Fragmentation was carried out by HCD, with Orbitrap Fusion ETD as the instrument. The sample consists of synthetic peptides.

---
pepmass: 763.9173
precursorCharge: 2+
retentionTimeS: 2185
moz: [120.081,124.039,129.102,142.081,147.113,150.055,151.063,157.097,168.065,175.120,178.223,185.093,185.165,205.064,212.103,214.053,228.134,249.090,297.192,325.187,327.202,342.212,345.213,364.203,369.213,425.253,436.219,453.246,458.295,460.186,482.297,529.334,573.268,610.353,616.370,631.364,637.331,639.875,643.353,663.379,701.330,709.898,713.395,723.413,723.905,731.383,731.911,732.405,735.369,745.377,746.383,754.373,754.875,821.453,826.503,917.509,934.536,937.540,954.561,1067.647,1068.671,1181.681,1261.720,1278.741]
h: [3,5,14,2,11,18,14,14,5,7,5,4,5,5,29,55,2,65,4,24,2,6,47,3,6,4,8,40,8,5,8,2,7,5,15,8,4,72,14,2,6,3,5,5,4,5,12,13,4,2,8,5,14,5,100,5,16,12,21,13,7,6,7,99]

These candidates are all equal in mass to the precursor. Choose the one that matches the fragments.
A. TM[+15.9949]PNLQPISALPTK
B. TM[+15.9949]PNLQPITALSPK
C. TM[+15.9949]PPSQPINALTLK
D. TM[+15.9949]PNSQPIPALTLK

Answer: A

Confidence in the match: high, 99%
Fragment assignments: 147.113: y1, 345.213: y3, 458.295: y4, 529.334: y5, 616.370: y6, 826.503: y8, 954.561: y9, 1067.647: y10, 1181.681: y11, 1278.741: y12, 639.875: y12^2, 713.395: y13^2, 249.090: b2, 460.186: b4, 573.268: b5, 701.330: b6, 129.102: y1-18, 327.202: y3-18, 937.540: y9-17, 1261.720: y12-17, 631.364: y12-17^2, 185.093: b2-64, 637.331: b6-64, 731.911: parent-64^2, 212.103: internal PN, 228.134: internal NL, 325.187: internal PNL, 369.213: internal PISA, 453.246: internal PNLQ, 482.297: internal PISAL, 663.379: internal PNLQPI, 732.405: parent-64^2 iso1